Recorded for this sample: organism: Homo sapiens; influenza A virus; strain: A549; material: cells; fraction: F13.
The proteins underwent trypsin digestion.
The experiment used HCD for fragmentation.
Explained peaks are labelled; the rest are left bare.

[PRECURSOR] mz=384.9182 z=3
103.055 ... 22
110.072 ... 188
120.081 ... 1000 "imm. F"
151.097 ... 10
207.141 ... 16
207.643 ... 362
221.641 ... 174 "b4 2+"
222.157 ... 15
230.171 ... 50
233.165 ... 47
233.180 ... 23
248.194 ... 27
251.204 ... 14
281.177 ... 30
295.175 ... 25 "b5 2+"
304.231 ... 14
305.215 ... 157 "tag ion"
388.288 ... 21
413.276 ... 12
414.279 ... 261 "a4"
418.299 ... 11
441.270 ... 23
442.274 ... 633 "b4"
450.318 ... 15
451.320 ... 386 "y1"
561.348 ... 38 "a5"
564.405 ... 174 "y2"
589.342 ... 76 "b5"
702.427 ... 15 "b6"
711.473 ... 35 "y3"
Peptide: LRATFLK(tmtpro) (likely)
Observed mass: 1151.733 Da